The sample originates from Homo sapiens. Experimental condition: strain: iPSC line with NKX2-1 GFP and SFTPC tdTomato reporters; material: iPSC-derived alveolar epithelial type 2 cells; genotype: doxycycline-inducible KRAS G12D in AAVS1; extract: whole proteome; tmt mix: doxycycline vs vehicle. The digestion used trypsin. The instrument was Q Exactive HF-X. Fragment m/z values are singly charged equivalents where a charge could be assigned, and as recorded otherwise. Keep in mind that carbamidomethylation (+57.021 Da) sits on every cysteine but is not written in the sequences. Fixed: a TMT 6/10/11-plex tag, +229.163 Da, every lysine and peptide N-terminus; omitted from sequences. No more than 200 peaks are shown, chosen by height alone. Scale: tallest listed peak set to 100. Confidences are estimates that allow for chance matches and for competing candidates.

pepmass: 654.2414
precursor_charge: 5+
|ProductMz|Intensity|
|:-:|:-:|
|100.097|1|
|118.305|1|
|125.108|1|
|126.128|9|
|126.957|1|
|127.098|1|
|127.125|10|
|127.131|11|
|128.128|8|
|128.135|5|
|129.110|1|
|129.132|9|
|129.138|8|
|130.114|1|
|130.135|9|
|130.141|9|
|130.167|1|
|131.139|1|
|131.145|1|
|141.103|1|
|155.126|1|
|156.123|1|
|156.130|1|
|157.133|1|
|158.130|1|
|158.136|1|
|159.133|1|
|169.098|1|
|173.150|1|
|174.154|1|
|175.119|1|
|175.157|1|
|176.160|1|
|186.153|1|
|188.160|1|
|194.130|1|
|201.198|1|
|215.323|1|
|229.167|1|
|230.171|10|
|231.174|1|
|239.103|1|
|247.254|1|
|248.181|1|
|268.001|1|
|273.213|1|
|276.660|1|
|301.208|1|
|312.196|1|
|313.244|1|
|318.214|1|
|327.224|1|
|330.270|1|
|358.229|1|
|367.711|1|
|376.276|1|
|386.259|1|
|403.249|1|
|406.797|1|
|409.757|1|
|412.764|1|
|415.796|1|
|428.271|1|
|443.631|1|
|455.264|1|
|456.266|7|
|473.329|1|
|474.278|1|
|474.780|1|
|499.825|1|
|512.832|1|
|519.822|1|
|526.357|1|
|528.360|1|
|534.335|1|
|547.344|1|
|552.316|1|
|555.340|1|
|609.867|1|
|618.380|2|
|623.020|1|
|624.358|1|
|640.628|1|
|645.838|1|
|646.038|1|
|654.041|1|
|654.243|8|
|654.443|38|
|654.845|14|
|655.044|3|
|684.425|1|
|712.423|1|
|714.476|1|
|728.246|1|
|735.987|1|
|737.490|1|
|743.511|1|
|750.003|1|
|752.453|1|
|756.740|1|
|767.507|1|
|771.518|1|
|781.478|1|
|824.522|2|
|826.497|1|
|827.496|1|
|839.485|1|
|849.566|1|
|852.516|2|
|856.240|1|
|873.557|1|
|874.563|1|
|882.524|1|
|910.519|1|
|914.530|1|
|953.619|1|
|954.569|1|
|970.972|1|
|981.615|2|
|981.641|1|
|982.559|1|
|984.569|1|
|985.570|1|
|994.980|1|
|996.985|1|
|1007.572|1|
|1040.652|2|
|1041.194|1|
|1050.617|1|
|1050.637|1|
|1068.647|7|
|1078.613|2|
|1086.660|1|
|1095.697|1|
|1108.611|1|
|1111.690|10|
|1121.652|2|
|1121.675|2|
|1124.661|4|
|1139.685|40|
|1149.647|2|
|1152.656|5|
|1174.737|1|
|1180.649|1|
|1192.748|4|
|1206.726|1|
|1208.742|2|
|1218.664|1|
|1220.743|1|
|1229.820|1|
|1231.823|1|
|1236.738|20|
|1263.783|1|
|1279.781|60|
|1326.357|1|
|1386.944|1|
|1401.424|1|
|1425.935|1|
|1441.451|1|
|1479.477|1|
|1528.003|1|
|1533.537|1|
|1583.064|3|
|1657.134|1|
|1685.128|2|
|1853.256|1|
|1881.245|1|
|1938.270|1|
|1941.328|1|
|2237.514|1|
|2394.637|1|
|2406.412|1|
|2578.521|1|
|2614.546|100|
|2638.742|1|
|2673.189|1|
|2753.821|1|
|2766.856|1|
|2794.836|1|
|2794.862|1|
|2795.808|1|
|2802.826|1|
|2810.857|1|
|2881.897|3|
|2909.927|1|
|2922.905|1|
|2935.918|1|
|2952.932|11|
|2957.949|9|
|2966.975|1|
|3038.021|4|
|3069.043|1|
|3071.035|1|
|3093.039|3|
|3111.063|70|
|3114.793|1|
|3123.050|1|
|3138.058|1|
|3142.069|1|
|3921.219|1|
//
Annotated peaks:
376.276  y1 +K
473.329  y2 +P
415.796  y3^2+ +K
1386.944  y7
743.511  y8^2+ +V
1583.064  y9 +P
528.360  y9^3+
2394.637  y12 +PKK
2966.975  y16
301.208  b1 +A
358.229  b2 +G
873.557  b5 +GTK
1685.128  b8 +PKK
1881.245  b10 +PV
1938.270  b11 +G
2794.862  b15
273.213  a1
1657.134  a8
1853.256  a10
2766.856  a15
654.243  precursor^5+
230.171  tag ion
126.128  reporter ion
127.125  reporter ion
127.131  reporter ion
128.128  reporter ion
128.135  reporter ion
129.132  reporter ion
129.138  reporter ion
130.135  reporter ion
130.141  reporter ion
131.139  reporter ion
131.145  reporter ion
231.174  tag ion iso1
874.563  b5 iso1
Interpretation: AGGTKPKKPVGAAKKPK
ID confidence: 0.90
Modified residues: only the fixed ones; Molecular formula: C131[13C]28H275N30[15N]7O33; Precursor error: -0.1 ppm; Explained intensity: 19%; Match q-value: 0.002; Source protein: Histone H1.2 (H1-2, P16403); Measured neutral mass: 3266.171 Da; Residues the ladder does not order: G3-K5, P6-K8, A12-K14